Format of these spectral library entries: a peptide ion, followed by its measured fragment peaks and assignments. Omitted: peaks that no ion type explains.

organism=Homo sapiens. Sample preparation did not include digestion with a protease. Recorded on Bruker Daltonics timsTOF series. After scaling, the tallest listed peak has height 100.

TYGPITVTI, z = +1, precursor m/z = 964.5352
369.208 <14%> (internal GPIT)
415.252 <8%> (y4-H2O)
431.220 <11%> (internal YGPI)
433.260 <8%> (y4)
512.297 <8%> (internal PITVT)
514.262 <60%> (b5-H2O)
532.273 <49%> (b5)
605.322 <47%> (a6)
615.308 <34%> (b6-H2O)
633.314 <40%> (b6)
643.400 <44%> (y6)
682.407 <9%> (y7-H2O)
700.420 <32%> (y7)
704.400 <12%> (a7)
714.379 <100%> (b7-H2O)
732.388 <41%> (b7)
815.421 <16%> (b8-H2O)
833.426 <17%> (b8)
Confidence: firm

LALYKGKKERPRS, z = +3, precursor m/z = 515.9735
416.907 <3%> (y10+++)
450.755 <1%> (y7++)
534.326 <3%> (y9-H2O++)
627.313 <1%> (y5-NH3)
708.405 <2%> (y12-NH3++)
772.441 <1%> (y6)
940.525 <2%> (y8-NH3)
957.557 <13%> (y8)
1031.610 <6%> (b9)
1085.640 <32%> (y9)
1231.674 <8%> (y10-NH3)
1248.708 <62%> (y10)
1344.764 <8%> (y11-NH3)
1361.788 <84%> (y11)
1432.826 <73%> (y12)
1545.909 <100%> (prec)
Confidence: firm

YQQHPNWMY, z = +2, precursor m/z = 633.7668
384.668 <4%> (b6++)
420.183 <15%> (b3)
557.236 <22%> (b4)
710.288 <19%> (y5)
768.343 <40%> (b6)
847.364 <7%> (y6)
926.426 <57%> (a7)
936.420 <6%> (b7-H2O)
954.415 <100%> (b7)
975.411 <16%> (y7)
1057.469 <14%> (a8)
1085.459 <22%> (b8)
Confidence: firm

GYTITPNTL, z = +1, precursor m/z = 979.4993
414.195 <4%> (internal TPNT)
426.233 <16%> (y4-H2O)
427.228 <23%> (y4-NH3)
435.208 <9%> (b4)
444.240 <100%> (y4)
518.251 <15%> (b5-H2O)
536.272 <31%> (b5)
545.291 <37%> (y5)
615.321 <5%> (b6-H2O)
730.342 <5%> (b7-NH3)
747.369 <9%> (b7)
759.421 <6%> (y7)
830.385 <7%> (b8-H2O)
961.488 <19%> (prec-H2O)
Confidence: firm

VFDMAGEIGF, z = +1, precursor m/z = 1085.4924
357.172 <8%> (internal GEIG)
362.167 <14%> (b3)
375.136 <12%> (internal DMAG)
394.136 <10%> (internal FDM)
465.182 <17%> (internal FDMA)
466.192 <4%> (internal FDMA M+1)
493.209 <10%> (b4)
494.205 <6%> (b4 M+1)
564.241 <28%> (b5)
603.240 <32%> (b6-H2O)
621.263 <15%> (b6)
722.306 <19%> (a7)
732.293 <22%> (b7-H2O)
750.310 <100%> (b7)
835.404 <13%> (a8)
845.367 <13%> (b8-H2O)
863.397 <25%> (b8)
902.397 <5%> (b9-H2O)
920.420 <9%> (b9)
1068.488 <11%> (prec-NH3)
Confidence: firm